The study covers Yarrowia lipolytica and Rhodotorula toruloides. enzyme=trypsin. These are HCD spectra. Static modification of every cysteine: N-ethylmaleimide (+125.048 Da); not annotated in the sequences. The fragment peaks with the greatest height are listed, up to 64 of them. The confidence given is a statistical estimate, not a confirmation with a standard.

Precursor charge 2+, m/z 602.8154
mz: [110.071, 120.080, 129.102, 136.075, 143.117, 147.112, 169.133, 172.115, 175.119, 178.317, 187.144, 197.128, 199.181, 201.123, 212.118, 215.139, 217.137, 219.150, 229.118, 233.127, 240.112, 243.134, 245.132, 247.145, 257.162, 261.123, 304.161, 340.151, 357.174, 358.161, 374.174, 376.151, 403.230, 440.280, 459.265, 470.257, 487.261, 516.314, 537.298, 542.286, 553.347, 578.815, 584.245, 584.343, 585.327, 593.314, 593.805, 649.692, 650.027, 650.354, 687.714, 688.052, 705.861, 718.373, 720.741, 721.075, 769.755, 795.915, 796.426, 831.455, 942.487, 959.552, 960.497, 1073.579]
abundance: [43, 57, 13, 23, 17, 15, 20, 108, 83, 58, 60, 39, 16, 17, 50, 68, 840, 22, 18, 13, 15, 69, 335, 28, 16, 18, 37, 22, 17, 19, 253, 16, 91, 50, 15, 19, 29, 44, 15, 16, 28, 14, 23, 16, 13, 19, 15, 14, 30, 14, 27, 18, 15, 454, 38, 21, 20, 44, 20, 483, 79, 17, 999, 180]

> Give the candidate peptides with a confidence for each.
1. MLELDSIVER	very strong

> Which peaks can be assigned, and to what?
* 175.119 = y1
* 201.123 = int SI
* 215.139 = int LE-CO
* 217.137 = a2
* 229.118 = int LD
* 243.134 = int LE
* 245.132 = b2
* 304.161 = y2
* 340.151 = int ELD-H2O
* 358.161 = int ELD
* 374.174 = b3
* 403.230 = y3
* 459.265 = a4
* 487.261 = b4
* 516.314 = y4
* 537.298 = y9^2+
* 593.805 = precursor-H2O^2+
* 718.373 = y6
* 831.455 = y7
* 942.487 = y8-H2O
* 960.497 = y8
* 1073.579 = y9